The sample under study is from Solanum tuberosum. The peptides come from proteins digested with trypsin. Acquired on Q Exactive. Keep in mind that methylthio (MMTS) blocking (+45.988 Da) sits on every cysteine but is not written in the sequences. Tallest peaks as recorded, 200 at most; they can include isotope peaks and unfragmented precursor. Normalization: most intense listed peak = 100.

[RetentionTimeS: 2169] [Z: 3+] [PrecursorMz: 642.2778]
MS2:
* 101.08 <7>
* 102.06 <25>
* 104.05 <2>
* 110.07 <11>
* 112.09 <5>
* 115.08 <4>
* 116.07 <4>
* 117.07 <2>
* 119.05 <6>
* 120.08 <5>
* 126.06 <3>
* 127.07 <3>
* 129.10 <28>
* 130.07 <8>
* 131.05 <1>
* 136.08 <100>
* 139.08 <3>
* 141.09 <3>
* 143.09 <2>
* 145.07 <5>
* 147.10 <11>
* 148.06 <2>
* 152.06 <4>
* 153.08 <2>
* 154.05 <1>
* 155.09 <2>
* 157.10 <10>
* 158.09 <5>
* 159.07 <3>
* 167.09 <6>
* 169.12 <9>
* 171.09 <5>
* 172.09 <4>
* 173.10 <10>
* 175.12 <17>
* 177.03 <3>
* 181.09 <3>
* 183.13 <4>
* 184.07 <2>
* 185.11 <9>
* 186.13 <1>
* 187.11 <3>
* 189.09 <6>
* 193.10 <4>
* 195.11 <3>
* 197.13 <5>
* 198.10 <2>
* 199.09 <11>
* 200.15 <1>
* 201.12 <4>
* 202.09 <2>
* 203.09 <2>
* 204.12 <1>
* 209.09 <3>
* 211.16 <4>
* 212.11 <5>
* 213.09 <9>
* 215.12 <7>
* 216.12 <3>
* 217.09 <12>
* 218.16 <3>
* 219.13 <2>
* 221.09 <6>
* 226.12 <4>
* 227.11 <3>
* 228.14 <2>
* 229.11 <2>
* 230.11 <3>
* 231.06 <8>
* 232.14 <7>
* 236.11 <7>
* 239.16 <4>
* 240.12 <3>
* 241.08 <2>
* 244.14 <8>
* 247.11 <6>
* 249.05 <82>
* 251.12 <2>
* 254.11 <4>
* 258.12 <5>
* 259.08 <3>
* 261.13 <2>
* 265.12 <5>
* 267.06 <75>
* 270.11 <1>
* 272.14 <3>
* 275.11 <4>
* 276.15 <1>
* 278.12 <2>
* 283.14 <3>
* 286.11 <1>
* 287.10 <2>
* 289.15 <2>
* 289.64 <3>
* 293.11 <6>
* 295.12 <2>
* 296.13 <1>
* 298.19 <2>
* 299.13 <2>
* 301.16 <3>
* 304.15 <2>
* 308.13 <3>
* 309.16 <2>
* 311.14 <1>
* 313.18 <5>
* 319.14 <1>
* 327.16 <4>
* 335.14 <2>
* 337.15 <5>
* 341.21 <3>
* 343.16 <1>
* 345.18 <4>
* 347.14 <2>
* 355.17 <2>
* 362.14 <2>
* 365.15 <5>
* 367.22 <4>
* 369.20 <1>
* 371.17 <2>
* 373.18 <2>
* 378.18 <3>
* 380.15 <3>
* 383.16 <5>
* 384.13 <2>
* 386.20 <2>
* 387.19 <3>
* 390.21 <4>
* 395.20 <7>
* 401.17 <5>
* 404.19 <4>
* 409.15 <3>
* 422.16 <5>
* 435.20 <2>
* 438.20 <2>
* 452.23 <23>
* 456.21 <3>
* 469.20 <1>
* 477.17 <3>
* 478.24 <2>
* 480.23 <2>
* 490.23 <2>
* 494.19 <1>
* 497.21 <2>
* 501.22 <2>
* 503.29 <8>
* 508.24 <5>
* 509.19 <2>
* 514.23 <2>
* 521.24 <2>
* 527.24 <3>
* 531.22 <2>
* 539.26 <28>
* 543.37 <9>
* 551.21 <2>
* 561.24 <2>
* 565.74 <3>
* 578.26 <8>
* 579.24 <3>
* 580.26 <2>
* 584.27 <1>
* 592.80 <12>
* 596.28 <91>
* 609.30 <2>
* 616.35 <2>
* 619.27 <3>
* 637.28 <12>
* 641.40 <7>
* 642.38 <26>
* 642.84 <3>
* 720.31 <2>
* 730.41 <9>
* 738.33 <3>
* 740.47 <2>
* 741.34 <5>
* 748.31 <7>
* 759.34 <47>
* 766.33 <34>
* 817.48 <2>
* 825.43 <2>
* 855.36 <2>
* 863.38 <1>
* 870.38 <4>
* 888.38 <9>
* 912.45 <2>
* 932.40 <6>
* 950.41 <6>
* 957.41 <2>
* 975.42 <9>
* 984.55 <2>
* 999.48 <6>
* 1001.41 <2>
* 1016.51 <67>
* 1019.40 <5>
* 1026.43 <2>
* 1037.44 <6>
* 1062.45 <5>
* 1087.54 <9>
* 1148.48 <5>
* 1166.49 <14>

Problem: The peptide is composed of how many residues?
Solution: It has 17 residues.

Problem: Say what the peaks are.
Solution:
y1	175.12
y3	395.20
y4	452.23
y5	539.26
y6	596.28
y7	759.34
y8	888.38
y9	975.42
y10	1062.45
y11^2	580.26
y15^2	855.36
b3	345.18
b4	508.24
b5	637.28
b6	766.33
b7	863.38
b8	950.41
b9	1037.44
b10	1166.49
y3-NH3	378.18
y4-NH3	435.20
y5-H2O^2	261.13
y6-H2O	578.26
y6-H2O^2	289.64
y7-H2O	741.34
y7-H2O^2	371.17
y8-H2O	870.38
y9-H2O	957.41
b3-H2O	327.16
b4-H2O	490.23
b5-H2O	619.27
b6-H2O	748.31
b8-H2O	932.40
b10-H2O	1148.48
a6	738.33
internal YG-CO	193.10
internal YG	221.09
internal EY-CO	265.12
internal EY	293.11
internal YGSG	365.15
internal SEY	380.15
internal EPSS	401.17
internal EYE	422.16
internal SEYE	509.19
immonium E	102.06
immonium R-NH3	112.09
immonium Y	136.08

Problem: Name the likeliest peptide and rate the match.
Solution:
1. KSEYEEPSSEYGSGYGR (99%)

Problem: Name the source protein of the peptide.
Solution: Pro-resilin (KY290_008939, A0ABQ7WA10), residues 163 to 179 (other genes whose proteins hold it: 1).

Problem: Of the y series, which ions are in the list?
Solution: y1, y3, y4, y5, y6, y7, y8, y9, y10, y11 and y15.